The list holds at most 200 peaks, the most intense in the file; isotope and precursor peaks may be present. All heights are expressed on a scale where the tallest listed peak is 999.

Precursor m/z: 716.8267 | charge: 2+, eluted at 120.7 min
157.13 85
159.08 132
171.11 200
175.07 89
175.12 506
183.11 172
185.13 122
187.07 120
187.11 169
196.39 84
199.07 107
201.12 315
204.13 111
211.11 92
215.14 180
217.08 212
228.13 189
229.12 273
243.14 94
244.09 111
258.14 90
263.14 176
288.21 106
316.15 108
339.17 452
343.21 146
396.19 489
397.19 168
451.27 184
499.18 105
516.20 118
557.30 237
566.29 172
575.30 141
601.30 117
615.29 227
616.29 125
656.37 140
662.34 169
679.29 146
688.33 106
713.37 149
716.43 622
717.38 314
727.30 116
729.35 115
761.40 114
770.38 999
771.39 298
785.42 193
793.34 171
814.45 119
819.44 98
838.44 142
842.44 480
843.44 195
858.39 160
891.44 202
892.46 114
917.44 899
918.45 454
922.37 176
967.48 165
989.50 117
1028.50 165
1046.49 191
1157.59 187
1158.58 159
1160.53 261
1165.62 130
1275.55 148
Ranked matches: {"GTNNEFGFDYLR": "99%"}
Modifications: none | Elemental formula: C64H89N17O21 | Calculated mass: 1431.6419 Da | Error: -2.1 ppm | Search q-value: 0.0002 | Protein match: Protein translocase subunit SecA (secA, O67718) | Species: Aquifex aeolicus | Measured neutral mass: 1431.639 Da | Specificity: one end was not made by the enzyme
Fragment assignments:
* 770.38 = y_6
* 917.44 = y_7
* 175.12 = y_1
* 918.45 = y_7 iso1
* 771.39 = y_6 iso1
* 1160.53 = y_9
* 1046.49 = y_8
* 451.27 = y_3
* 566.29 = y_4
* 1028.50 = y_8-H2O
* 713.37 = y_5
* 159.08 = b_2
* 516.20 = b_5
* 688.33 = y_11++
* 288.21 = y_2
* 499.18 = b_5-NH3

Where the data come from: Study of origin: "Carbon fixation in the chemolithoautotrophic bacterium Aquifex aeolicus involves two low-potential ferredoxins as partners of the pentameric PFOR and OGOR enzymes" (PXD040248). Organism of origin: Aquifex aeolicus. Recorded for this sample: strain: VF5; material: cells; medium: SME mineral medium with thiosulfate under H2/CO2; time: late exponential phase; extract: total protein extract (5% SDS), S-Trap digestion. Enzyme used for proteolysis: trypsin. Instrument: Q Exactive, HCD.